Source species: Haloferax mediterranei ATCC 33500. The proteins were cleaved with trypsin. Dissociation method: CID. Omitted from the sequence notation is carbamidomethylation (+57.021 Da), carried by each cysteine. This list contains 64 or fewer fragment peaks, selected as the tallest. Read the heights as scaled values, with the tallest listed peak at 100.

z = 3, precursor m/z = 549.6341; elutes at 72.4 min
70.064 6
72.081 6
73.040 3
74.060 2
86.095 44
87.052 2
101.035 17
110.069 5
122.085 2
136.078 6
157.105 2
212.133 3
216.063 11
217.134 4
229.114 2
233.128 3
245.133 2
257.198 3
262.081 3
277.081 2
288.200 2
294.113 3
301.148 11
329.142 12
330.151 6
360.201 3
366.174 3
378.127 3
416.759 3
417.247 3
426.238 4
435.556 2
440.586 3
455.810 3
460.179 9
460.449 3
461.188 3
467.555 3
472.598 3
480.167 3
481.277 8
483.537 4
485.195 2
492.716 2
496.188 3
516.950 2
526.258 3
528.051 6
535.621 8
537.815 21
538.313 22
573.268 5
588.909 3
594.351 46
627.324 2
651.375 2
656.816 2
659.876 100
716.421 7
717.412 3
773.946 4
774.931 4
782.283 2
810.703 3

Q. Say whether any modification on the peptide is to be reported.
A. Yes. Reportable: carbamylation on the N-terminus.

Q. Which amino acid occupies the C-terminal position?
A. R, arginine.

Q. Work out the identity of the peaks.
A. y(4) 426.24, y(6)(2+) +HR 360.20, y(8)(2+) +EI 481.28, y(9)(2+) +L 537.82, y(10)(2+) +L 594.35, y(11)(2+) +M 659.88, y(12)(2+) +I 716.42, b(1) +[+43.0058]-G 101.04, b(2) +D 216.06, b(3) +I 329.14, b(4) +M 460.18, b(5) +L 573.27, a(1) 73.04, a(3) 301.15, int IM 245.13, immonium P 70.06, immonium L/I 86.10, immonium H 110.07, y(9)(2+) M+1 538.31

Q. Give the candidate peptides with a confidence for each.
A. [+43.0058]-GDIMLLEIHRPGPR (0.85)

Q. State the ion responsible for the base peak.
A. m/z 659.876 represents y(11)(2+), namely the last 11 residues (MLLEIHRPGPR), charge 2+.

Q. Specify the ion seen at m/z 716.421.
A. m/z 716.421 = y(12)(2+); the last 12 residues (IMLLEIHRPGPR), charge 2+.

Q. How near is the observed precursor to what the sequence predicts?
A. Referenced to the computed m/z of 549.6314, the error is +5.0 ppm.

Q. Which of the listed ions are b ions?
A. b1, b2, b3, b4 and b5.